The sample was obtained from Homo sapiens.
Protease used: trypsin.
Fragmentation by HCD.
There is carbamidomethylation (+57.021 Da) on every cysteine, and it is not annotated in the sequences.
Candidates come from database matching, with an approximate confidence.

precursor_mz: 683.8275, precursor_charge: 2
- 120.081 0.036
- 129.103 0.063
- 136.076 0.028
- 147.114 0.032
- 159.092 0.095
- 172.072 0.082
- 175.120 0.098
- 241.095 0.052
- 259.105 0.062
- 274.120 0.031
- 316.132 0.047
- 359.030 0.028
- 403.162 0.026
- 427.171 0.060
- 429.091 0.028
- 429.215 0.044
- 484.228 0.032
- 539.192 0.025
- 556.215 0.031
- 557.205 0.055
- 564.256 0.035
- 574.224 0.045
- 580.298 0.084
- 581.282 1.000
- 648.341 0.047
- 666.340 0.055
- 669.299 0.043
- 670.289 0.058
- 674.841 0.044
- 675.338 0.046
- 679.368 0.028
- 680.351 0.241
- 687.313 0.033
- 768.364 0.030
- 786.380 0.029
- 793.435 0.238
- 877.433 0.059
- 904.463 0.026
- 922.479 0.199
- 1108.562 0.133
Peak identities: y1 +R 175.12 | y4 +GHN[Deamidated] 484.23 | y5 +P 581.28 | y6 +V 680.35 | y7 +L 793.44 | y8 +E 922.48 | y9 +W 1108.56 | b2 +NG 172.07 | b3 +S 259.11 | b5 +WE 574.22 | b6 +L 687.31 | b7 +V 786.38 | y5-NH3 564.26 | y8-H2O 904.46 | b3-H2O 241.10 | b4-H2O 427.17 | b5-H2O 556.22 | b5-NH3 557.21 | b6-H2O 669.30 | b6-NH3 670.29 | b7-H2O 768.36 | int(SW) 274.12 | int(WE) 316.13 | int(SWE) 403.16 | int(WEL) 429.22 | imm(W) 159.09
Interpretation: NGSWELVPGHN[Deamidated]R 99%
Mods: deamidation on N11 | Molecular formula: C59H87N19O19 | Theoretical neutral mass: 1365.6426 Da | Bonds covered: 8 of 11 | Protein: Parathyroid hormone/parathyroid hormone-related peptide receptor (PTH1R, Q03431) | Location: 151-162 | Precursor neutral mass: 1365.640 Da